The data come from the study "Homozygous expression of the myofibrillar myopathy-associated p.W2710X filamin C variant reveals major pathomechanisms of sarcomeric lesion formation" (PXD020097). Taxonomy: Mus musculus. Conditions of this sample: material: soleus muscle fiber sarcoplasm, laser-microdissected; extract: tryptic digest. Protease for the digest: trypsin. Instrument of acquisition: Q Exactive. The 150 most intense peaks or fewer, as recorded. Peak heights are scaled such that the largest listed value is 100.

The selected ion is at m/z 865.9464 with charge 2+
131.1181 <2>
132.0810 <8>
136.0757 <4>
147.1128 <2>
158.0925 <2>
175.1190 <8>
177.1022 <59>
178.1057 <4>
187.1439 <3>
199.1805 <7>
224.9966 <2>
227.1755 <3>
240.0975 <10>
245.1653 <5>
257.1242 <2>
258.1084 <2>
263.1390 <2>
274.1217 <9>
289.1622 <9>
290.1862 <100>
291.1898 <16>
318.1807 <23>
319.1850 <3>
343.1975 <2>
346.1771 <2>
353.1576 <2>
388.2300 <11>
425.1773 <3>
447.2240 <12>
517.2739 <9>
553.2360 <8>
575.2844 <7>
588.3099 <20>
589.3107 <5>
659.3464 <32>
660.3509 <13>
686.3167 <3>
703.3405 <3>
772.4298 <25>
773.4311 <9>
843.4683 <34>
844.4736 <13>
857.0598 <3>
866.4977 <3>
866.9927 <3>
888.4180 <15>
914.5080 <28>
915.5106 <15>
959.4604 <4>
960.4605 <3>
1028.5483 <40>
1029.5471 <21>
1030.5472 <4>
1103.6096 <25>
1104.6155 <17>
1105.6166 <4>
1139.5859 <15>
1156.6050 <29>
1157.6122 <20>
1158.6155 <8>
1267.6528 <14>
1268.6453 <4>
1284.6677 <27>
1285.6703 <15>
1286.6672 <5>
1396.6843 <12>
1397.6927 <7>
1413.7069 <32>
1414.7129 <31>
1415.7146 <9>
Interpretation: [Carbamidomethyl]-FLEQQNAALAAEVNR - low, 60%; else another sequence or form - low, 40%
Neutral mass: 1729.878 Da
Assigned peaks: 158.09: y1-NH3, 175.12: y1, 177.10: a1, 178.11: a1 isotope, 240.10: internal-EQ-H2O, 257.12: internal-QQ, 258.11: internal-EQ, 289.16: y2, 290.19: a2, 291.19: a2 isotope, 318.18: b2, 319.19: b2 isotope, 388.23: y3, 447.22: b3, 517.27: y4, 575.28: b4, 588.31: y5, 589.31: y5 isotope, 659.35: y6, 660.35: y6 isotope, 686.32: b5-NH3, 703.34: b5, 772.43: y7, 773.43: y7 isotope, 843.47: y8, 844.47: y8 isotope, 888.42: b7, 914.51: y9, 915.51: y9 isotope, 959.46: b8, 960.46: b8 isotope, 1028.55: y10, 1029.55: y10 isotope, 1030.55: y10 2nd isotope, 1139.59: y11-NH3, 1156.61: y11, 1157.61: y11 isotope, 1158.62: y11 2nd isotope, 1284.67: y12, 1285.67: y12 isotope, 1286.67: y12 2nd isotope, 1396.68: y13-NH3, 1397.69: y13-NH3 isotope, 1413.71: y13, 1414.71: y13 isotope, 1415.71: y13 2nd isotope